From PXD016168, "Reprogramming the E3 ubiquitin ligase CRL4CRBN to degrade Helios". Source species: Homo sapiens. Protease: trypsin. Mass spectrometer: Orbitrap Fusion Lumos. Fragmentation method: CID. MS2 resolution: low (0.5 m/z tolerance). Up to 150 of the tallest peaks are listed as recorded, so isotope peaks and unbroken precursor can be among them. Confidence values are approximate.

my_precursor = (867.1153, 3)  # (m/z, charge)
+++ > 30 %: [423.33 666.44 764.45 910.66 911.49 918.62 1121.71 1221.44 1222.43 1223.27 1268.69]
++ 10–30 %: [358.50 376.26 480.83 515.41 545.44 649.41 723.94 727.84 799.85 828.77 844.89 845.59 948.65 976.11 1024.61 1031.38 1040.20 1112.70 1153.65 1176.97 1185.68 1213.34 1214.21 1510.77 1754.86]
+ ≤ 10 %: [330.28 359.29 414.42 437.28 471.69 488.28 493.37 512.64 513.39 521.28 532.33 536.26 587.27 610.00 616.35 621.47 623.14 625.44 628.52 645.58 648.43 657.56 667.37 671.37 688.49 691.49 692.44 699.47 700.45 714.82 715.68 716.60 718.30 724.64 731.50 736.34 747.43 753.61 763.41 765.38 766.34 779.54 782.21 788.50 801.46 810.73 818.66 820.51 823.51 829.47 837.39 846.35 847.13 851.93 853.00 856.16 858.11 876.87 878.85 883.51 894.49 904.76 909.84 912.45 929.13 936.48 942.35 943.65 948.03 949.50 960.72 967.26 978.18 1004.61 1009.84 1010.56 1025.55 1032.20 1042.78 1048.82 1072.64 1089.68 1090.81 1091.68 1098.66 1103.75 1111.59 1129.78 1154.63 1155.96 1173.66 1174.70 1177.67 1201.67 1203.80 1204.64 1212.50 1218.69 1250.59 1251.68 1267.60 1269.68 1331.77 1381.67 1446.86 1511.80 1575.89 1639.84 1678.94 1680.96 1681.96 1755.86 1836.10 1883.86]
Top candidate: (tmt)-QYQDFLEDLEEDEAIRK(tmt)
Estimated confidence: 0.99
Also possible: nothing close
Molecular formula: C109[13C]8H181N25[15N]2O39 | Explained intensity: 56% | Taxon: Homo sapiens
Assignments:
m/z 666.44: y9 2+
m/z 918.62: y13 2+
m/z 764.45: b4
m/z 1121.71: y16 2+
m/z 423.33: y5 2+
m/z 1268.69: b8
m/z 1754.86: b12
m/z 1112.70: b16 2+ or y16-H2O 2+
m/z 1153.65: b7
m/z 545.44: y7 2+
m/z 723.94: y10 2+
m/z 1024.61: b6
m/z 845.59: y5
m/z 376.26: y1
m/z 976.11: y14 2+
m/z 1040.20: y15 2+
m/z 649.41: b3
m/z 480.83: y6 2+
m/z 1510.77: b10
m/z 515.41: y2-NH3
m/z 844.89: y12 2+
m/z 788.50: y11 2+
m/z 699.47: y4-NH3
m/z 1089.68: y7
m/z 628.52: y3-NH3
m/z 1218.69: y8
m/z 521.28: b2
m/z 960.72: y6
m/z 1331.77: y9
m/z 1269.68: b8 isotope
m/z 1639.84: b11
m/z 1090.81: y7 isotope
m/z 1381.67: b9
m/z 716.60: y4
m/z 765.38: b4 isotope
m/z 1446.86: y10
m/z 1755.86: b12 isotope
m/z 943.65: y6-NH3
m/z 610.00: y8 2+
m/z 1575.89: y11
m/z 493.37: a2
m/z 330.28: a1
m/z 1883.86: b13
m/z 645.58: y3
m/z 1154.63: b7 isotope
m/z 1072.64: y7-NH3
m/z 621.47: a3
m/z 1511.80: b10 isotope
m/z 700.45: y4-NH3 isotope
m/z 1836.10: y13